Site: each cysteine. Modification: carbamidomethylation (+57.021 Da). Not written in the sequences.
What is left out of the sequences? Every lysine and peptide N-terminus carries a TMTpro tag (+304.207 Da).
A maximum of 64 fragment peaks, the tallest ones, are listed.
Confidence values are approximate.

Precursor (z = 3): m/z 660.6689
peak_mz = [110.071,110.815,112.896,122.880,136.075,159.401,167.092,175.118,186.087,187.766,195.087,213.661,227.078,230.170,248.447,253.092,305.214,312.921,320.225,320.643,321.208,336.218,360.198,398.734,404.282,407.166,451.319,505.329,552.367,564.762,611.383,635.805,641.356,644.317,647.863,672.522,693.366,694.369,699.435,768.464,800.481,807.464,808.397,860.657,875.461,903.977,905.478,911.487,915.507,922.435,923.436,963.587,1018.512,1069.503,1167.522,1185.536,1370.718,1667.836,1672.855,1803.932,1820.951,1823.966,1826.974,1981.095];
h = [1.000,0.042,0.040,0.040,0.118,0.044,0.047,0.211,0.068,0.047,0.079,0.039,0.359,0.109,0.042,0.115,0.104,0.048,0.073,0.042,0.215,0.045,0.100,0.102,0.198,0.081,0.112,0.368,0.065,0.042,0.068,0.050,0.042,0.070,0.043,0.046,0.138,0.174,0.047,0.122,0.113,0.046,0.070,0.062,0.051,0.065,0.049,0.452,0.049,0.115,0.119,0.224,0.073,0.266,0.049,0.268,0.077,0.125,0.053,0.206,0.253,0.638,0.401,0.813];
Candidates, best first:
* VTPGHDFNDYAVGQR, confident, 99%
Precursor error: +1.4 ppm
Share of listed intensity explained: 38%
Backbone bonds with an ion: 9 of 14
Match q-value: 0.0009
Matched peaks: 110.071 -> imm. H; 136.075 -> imm. Y; 175.118 -> y1; 305.214 -> intact tag; 360.198 -> y3; 398.734 -> b5(2+); 404.282 -> b1; 407.166 -> int. PGHD; 505.329 -> b2; 635.805 -> b9-NH3(2+); 644.317 -> b9(2+); 693.366 -> y6; 808.397 -> y7; 911.487 -> b6; 922.435 -> y8; 923.436 -> y8 iso1; 1069.503 -> y9

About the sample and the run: The proteins underwent trypsin digestion. Data acquired on Orbitrap Exploris 480. Fragment peaks have been charge-reduced to 1+ wherever their charge could be determined.